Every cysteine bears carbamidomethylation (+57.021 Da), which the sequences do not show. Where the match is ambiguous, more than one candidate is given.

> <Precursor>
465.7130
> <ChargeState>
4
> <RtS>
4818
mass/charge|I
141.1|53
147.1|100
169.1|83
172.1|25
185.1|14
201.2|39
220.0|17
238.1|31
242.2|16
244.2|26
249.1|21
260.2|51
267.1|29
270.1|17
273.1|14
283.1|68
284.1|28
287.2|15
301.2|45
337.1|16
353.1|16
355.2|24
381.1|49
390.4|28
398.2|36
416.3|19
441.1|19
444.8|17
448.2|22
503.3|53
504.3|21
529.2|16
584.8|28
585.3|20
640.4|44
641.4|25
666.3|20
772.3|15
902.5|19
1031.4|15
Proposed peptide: EGNDLYHEMMHSGVIK
Conf.: almost certain, 99%
Chemical formula: C79H122N22O26S2
Theoretical neutral mass: 1858.8342 Da
Mass error: -6.1 ppm
Backbone bonds with an ion: 9 of 15
Protein: ATP synthase subunit beta (AB1Y20_021215, A0AB34JI36)
Species: Prymnesium parvum
Observed mass: 1858.823 Da
Residues the ladder does not order: E1-N3, D4-L5, H7-E8, G13-V14
Assignments:
y(1)	147.1
b(2)-H2O	169.1
y(2)-H2O	242.2
y(2)	260.2
a(3)	273.1
b(3)-H2O	283.1
b(3)	301.2
y(10)^3	390.4
y(4)-H2O or b(4)-H2O	398.2
y(4)	416.3
y(11)^3	444.8
y(5)	503.3
y(5)+i	504.3
b(5)	529.2
y(10)^2	584.8
y(6)	640.4
y(6)+i	641.4
y(11)^2	666.3
y(8)	902.5

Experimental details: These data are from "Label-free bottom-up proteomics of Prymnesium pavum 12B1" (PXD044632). The sample derives from Prymnesium parvum. Bottom-up label-free proteomics of the haptophyte alga Prymnesium parvum strain 12B1, aimed at finding tryptic peptides that confirm expression of the putative giant PKZILLA polyketide synthase proteins. One cell pellet was digested and injected three times as technical replicates. The proteins underwent trypsin digestion. The instrument was Orbitrap Fusion, and the fragmentation method was HCD. Fragment m/z values are accurate only to about 0.5.